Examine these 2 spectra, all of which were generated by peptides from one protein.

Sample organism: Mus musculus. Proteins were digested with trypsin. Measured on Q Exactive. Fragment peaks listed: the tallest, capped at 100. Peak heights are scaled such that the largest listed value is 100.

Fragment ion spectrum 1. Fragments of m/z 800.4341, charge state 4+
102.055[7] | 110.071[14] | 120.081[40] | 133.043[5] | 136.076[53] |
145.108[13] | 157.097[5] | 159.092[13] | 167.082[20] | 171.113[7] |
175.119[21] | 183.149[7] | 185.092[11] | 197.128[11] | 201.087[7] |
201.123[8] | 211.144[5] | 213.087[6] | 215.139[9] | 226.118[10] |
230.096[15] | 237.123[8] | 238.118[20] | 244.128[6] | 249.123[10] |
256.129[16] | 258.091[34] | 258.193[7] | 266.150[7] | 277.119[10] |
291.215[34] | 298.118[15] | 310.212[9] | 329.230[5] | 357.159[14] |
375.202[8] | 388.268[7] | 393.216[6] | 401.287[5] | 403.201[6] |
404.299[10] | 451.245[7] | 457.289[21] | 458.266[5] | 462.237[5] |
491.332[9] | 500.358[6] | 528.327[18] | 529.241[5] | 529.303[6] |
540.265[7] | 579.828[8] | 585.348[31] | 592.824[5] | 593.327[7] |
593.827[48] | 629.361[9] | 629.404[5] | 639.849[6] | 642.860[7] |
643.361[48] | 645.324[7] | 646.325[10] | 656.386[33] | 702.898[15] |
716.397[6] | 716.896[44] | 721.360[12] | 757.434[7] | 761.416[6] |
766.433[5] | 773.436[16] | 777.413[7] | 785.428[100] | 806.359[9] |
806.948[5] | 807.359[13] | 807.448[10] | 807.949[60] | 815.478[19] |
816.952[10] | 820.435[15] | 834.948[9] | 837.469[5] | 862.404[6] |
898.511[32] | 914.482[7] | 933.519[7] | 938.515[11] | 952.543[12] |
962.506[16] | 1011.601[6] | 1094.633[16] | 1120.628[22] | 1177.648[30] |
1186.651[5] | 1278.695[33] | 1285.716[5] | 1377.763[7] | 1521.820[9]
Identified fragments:
175.119  y1
401.287  y3
500.358  y4
629.404  y5
815.478  y6
952.543  y7
1120.628  y9
1177.648  y10
1278.695  y11
639.849  y11^2
1377.763  y12
1521.820  y14
761.416  y14^2
834.948  y15^2
962.506  y18^2
258.193  b1
329.230  b2
457.289  b3
528.327  b4
585.348  b5
656.386  b6
785.428  b7
898.511  b8
1011.601  b9
1094.633  b10-H2O
757.434  a7
157.097  int. PS-CO
167.082  int. PS-H2O
185.092  int. PS
197.128  int. LT-H2O
201.087  int. AE
201.123  int. VT
215.139  int. LT
226.118  int. GPA
238.118  int. PSA-H2O
244.128  int. GSV
256.129  int. PSA
403.201  int. PSAF
102.055  imm(E)
110.071  imm(H)
120.081  imm(F)
136.076  imm(Y)
159.092  imm(W)
145.108  tag ion
Rank 1: [iTRAQ4plex]-LAQAGAEILTYPSAFGSVTGPAHWEVLLR
Assignment confidence: 0.99
Not ruled out: none in contention

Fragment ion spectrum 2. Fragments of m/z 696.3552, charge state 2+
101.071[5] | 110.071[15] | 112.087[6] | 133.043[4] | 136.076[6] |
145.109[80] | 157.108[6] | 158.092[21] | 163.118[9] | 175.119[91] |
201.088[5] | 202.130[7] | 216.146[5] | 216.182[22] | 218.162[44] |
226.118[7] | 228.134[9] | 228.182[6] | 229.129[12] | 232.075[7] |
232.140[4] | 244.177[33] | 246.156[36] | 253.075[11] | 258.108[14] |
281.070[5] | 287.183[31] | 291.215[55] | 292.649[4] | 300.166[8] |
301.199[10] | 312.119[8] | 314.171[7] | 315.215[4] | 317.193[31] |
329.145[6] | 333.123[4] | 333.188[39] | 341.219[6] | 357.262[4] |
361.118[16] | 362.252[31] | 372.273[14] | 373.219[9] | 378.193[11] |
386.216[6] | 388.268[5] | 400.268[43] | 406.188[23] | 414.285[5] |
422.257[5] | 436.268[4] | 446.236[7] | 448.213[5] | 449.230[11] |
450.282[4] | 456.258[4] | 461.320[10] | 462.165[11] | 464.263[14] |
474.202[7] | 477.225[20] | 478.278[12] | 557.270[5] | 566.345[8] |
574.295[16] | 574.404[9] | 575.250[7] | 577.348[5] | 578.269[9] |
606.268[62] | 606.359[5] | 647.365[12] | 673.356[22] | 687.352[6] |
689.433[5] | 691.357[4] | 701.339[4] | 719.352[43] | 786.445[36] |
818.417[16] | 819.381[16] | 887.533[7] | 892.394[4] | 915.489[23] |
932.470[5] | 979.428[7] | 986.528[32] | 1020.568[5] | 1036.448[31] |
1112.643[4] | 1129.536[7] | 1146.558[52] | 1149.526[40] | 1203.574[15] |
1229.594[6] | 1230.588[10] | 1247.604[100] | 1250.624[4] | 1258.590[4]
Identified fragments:
175.119  y1
317.193  y3
446.236  y4
574.295  y5
786.445  y7
915.489  y8
986.528  y9
246.156  b1
406.188  b2
477.225  b3
606.268  b4
719.352  b5
818.417  b6
1146.558  b9
157.108  y1-H2O
158.092  y1-NH3
229.129  y2-NH3
300.166  y3-NH3
557.270  y5-NH3
701.339  b5-H2O
1129.536  b9-NH3
218.162  a1
378.193  a2
449.230  a3
578.269  a4
691.357  a5
687.352  parent-H2O^2
314.171  int. AEL
329.145  int. QEA
341.219  int. LVQ
361.118  int. C[Carbamidomethyl]AE
474.202  int. C[Carbamidomethyl]AEL
101.071  imm(Q)
112.087  imm(R-NH3)
133.043  imm(C(cam))
145.109  tag ion
Rank 1: [iTRAQ4plex]-TC[Carbamidomethyl]AELVQEAAR
Assignment confidence: 0.99
Not ruled out: none in contention

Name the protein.
Deaminated glutathione amidase (Nit1, Q8VDK1).

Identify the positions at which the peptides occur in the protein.
TCAELVQEAAR (62-72), LAQAGAEILTYPSAFGSVTGPAHWEVLLR (211-239).

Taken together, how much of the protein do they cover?
12% coverage, from 40 of 323 residues.